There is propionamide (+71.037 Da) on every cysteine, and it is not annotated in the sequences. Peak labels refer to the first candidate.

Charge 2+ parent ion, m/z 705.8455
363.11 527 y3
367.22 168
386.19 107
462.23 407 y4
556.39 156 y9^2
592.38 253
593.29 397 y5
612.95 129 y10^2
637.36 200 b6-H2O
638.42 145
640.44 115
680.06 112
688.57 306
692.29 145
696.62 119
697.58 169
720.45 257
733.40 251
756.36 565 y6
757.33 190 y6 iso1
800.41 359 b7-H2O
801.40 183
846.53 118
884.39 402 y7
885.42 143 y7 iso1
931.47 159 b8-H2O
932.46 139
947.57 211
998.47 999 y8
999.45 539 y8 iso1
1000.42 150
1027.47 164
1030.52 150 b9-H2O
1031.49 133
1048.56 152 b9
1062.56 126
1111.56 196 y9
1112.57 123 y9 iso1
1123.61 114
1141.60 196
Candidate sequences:
  EGLINQYMVGMR: 99%
Mods: none | Theoretical neutral mass: 1409.6795 Da | Intensity explained: 61% | Measured neutral mass: 1409.676 Da | Residues whose order the peaks leave open: E1-G2, G10-R12

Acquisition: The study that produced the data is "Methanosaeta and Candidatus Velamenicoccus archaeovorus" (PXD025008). Metaproteomics of a methanogenic limonene-degrading enrichment culture containing Methanosaeta and the Omnitrophica (OP3) epibiont Candidatus Velamenicoccus archaeovorus, to study its predatory metabolism. Two replicate cultures were split by differential centrifugation into three cell fractions (10kS cells, 100S aggregates, 100S cells), each separated by SDS-PAGE into 10 gel slices. Recorded for this sample: run type: fraction series; organism: Methanosaeta and Candidatus Velamenicoccus archaeovorus (enrichment culture); material: cells; medium: methanogenic medium with limonene as carbon source; extract: 10 000 S pellet (10kS cells); fraction: gel slice 04. Protease used: trypsin. MS2 spectra: CID, acquired on LTQ Orbitrap Velos. Expect fragment mass errors of up to 0.5 m/z.